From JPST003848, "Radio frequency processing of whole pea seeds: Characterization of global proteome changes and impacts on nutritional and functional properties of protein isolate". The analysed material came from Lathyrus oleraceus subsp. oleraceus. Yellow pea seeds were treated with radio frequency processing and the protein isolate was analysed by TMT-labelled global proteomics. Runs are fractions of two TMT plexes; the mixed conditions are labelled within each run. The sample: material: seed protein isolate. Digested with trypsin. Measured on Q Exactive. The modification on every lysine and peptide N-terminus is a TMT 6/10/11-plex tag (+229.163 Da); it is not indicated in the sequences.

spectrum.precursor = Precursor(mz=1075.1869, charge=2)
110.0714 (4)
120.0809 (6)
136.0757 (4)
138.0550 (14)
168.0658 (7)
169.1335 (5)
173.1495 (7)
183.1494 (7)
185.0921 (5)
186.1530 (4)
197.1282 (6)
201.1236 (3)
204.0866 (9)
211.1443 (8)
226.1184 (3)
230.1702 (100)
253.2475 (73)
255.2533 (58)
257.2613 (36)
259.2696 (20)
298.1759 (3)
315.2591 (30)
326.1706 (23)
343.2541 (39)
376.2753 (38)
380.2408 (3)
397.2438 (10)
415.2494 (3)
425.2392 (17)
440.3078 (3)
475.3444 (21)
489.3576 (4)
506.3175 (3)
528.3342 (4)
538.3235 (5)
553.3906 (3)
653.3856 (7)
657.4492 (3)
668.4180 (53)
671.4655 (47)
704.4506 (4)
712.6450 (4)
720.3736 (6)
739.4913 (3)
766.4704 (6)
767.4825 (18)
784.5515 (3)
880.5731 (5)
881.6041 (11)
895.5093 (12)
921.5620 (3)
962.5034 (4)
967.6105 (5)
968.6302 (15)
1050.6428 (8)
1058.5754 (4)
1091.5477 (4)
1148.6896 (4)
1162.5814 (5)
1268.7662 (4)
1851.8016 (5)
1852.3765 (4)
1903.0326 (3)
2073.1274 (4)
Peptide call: LPLDVISTLSPLPVVK
How sure: 50%
Other contenders: LPLDVISTISPLPVVK (50%)
The I/L forms fit the peaks equally well.
Neutral mass: 2148.359 Da
Assigned peaks for the leading candidate: intact tag (230.1702) | b4 (668.4180) | y4 (671.4655) | b1 (343.2541) | y1 (376.2753) | a1 (315.2591) | int. PLD (326.1706) | y2 (475.3444) | b5 (767.4825) | int. PLDV (425.2392) | y7 (968.6302) | y6 (881.6041) | b8-H2O (1050.6428) | b7 (967.6105) | b6 (880.5731) | int. PLDVI (538.3235) | b10 (1268.7662) | b3 (553.3906) | a5 (739.4913) | y5 (784.5515) | int. LSP (298.1759) | b2 (440.3078)